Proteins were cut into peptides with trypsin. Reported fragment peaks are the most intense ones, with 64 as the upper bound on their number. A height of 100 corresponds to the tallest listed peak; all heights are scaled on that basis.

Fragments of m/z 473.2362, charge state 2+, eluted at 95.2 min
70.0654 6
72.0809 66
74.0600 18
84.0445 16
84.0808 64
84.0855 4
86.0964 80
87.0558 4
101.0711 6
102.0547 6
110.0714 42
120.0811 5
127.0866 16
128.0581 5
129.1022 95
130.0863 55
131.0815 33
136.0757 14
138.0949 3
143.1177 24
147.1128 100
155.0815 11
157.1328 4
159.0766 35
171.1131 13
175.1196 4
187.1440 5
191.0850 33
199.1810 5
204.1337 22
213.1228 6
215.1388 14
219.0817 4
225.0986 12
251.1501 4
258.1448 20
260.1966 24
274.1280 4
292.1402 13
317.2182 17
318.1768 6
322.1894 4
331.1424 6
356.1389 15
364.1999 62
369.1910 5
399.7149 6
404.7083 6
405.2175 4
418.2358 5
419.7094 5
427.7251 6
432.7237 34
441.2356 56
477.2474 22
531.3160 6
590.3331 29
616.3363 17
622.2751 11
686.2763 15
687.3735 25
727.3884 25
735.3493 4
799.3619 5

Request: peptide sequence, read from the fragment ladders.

From precursor m/z 473.2362 and charge 2+, the neutral mass comes to 944.458 Da.

Take water plus a proton (19.018) as the start and read the y series from the C-terminus:
y1 147.1128: +128.0950 = K
y2 260.1966: +113.0838 = L/I
y3 317.2182: +57.0216 = G
y4 477.2474: +160.0292 = C(+57.02)
y5 590.3331: +113.0857 = L/I
y6 727.3884: +137.0553 = H
Subtract the last y ion from the whole peptide (MH+): 218.08 = perhaps A + M(+15.99), or M + S (order unknown)

b ladder as read from the N-terminus, with a proton (1.007) as the base:
b2 219.0817: +218.0744 = perhaps A + M(+15.99), or M + S (order unknown)
b3 356.1389: +137.0572 = H
b 686.2763: +330.1374 = a gap, not read here
b 799.3619: +113.0856 = L/I
Delta mass, final b ion to full peptide (MH+ minus water): 128.09 = K

What the steps support is (218.0744 Da)HLC[Carbamidomethyl]GLK; they leave the rest open. L is written for L/I.

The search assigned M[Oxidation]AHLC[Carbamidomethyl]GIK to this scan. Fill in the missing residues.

- M[Oxidation]A: calculated 218.073, observed 218.0744
The whole peptide comes to 944.457 Da, against 944.458 measured.

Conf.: confident
Fragment annotation: imm. K-NH3 (84.0808), imm. L/I (86.0964), imm. H (110.0714), y1-H2O+ (129.1022), y1-NH3+ (130.0863), internal GI-CO (143.1177), y1+ (147.1128), b2-CH4SO+ (155.0815), internal GI (171.1131), a2+ (191.0850), b2+ (219.0817), internal HL (251.1501), y2+ (260.1966), b3-CH4SO+ (292.1402), y3+ (317.2182), internal AHL (322.1894), internal LC[Carbamidomethyl]G (331.1424), b3+ (356.1389), y6++ (364.1999), y7++ (399.7149), parent-CH4SO++ (441.2356), y4+ (477.2474), y5+ (590.3331), b6-CH4SO+ (622.2751), b6+ (686.2763), y6+ (727.3884), b7+ (799.3619)